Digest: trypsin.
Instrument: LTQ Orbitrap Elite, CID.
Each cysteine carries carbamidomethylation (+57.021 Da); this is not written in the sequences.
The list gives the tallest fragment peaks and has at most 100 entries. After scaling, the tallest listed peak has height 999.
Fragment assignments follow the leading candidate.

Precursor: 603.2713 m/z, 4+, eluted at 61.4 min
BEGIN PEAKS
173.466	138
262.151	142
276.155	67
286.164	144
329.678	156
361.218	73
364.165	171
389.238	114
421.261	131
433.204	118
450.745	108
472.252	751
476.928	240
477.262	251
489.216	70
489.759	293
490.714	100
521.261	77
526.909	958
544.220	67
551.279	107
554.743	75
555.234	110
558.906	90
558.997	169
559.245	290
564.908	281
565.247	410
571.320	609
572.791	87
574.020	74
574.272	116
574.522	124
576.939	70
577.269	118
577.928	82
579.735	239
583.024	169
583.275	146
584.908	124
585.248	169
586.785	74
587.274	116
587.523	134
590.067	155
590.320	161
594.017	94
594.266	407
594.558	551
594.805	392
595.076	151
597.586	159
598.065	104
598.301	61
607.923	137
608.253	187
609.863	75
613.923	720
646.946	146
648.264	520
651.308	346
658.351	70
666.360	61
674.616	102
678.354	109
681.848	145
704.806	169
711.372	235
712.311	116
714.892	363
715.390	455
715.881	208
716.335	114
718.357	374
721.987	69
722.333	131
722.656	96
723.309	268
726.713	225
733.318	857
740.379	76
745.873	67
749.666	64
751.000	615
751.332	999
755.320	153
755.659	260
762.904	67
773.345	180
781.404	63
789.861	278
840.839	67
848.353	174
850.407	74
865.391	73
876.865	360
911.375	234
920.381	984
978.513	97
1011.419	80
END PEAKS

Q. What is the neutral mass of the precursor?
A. Neutral mass = 4 × (m/z − 1.00728) = 2409.056 Da.

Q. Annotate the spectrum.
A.
ion	m/z
y2	276.16
b5++	286.16
b6++	329.68
y3	389.24
y7++	433.20
b4	472.25
y12+++	489.22
y8++	490.71
y9++	555.23
b15+++	564.91
b15+++ isotope	565.25
b5	571.32
y15+++	584.91
y15+++ isotope	585.25
b11++	586.79
prec-CH4SO++++	587.27
prec-CH4SO++++ isotope	587.52
y16+++	613.92
y17+++	646.95
b12++	651.31
b6	658.35
b18+++	674.62
b19+++	712.31
y6	718.36
y12++	733.32
b20+++	755.32
b20+++ isotope	755.66
b14++	773.35
y14++	848.35
y7	865.39
y15++	876.87
y16-H2O++	911.38
y16++	920.38
b18++	1011.42

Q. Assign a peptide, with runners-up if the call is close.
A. RESVVSGDDRAEEDM[+15.9949]DDVLEK - confident, 99%

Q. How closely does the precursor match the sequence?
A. theoretical_mz=603.2723; error=-1.7 ppm.